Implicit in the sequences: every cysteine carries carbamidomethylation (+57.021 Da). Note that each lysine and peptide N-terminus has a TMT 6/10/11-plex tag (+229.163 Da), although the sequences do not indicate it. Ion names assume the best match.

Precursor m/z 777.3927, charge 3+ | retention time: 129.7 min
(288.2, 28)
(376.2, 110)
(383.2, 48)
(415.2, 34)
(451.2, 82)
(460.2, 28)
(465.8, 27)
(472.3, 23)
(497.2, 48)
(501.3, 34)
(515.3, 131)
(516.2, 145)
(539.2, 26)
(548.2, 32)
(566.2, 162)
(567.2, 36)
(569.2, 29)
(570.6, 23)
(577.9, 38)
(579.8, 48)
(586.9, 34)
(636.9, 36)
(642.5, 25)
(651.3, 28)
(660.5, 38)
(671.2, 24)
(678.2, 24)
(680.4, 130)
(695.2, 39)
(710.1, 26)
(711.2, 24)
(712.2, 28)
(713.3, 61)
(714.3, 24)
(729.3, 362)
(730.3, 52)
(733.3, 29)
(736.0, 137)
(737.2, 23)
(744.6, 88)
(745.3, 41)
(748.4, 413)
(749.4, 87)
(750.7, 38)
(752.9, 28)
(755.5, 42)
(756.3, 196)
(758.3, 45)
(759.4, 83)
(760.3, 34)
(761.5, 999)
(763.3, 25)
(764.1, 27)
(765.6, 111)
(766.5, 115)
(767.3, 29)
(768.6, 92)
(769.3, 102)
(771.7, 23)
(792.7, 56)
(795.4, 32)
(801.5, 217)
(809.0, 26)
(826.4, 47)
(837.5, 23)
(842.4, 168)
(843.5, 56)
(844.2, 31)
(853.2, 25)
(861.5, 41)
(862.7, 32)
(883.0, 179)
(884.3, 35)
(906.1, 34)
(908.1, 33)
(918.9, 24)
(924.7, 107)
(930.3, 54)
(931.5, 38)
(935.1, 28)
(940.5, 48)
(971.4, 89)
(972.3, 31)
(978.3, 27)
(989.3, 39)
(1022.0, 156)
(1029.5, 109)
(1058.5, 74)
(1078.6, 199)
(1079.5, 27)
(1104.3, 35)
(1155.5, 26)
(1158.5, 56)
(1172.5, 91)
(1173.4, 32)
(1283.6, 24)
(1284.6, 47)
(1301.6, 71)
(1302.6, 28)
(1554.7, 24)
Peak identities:
- 288.2: y(2)
- 451.2: y(3)
- 566.2: y(4)
- 729.3: y(5)
- 842.4: y(6)
- 971.4: y(7)
- 1058.5: y(8)
- 1172.5: y(9)
- 586.9: y(9)(2+)
- 1301.6: y(10)
- 651.3: y(10)(2+)
- 1554.7: y(13)
- 415.2: b(2)
- 516.2: b(3)
- 1029.5: b(8)
- 515.3: b(8)(2+)
- 1158.5: b(9)
- 636.9: b(10)(2+)
- 680.4: b(11)(2+)
- 744.6: b(12)(2+)
- 801.5: b(13)(2+)
- 883.0: b(14)(2+)
- 1022.0: b(16)(2+)
- 1078.6: b(17)(2+)
- 548.2: y(4)-H2O
- 1283.6: y(10)-H2O
- 736.0: b(12)-H2O(2+)
- 748.4: a(5)
- 769.3: y(13)-NH3(2+) or y(13)-H2O(2+)
- 567.2: y(4)+i
- 730.3: y(5)+i
- 843.5: y(6)+i
- 972.3: y(7)+i
- 1173.4: y(9)+i
- 1302.6: y(10)+i
Proposed peptides:
  GQTPYPGVENSEIYDYLR (prob. 90%)
Modified residues: only the fixed ones | Elemental formula: C102[13C]4H157N24[15N]O34 | Mass error: +5.7 ppm | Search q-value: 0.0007 | Protein: Tyrosine-protein kinase receptor UFO (AXL, P30530) | Residues: 746-763 | Observed mass: 2329.156 Da

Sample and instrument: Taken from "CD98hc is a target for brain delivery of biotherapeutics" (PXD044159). Sample source (organism): Homo sapiens. The protease used was trypsin. Peptides were fragmented with CID and the spectra were recorded on Orbitrap Fusion. MS2 resolution: low (0.5 m/z tolerance).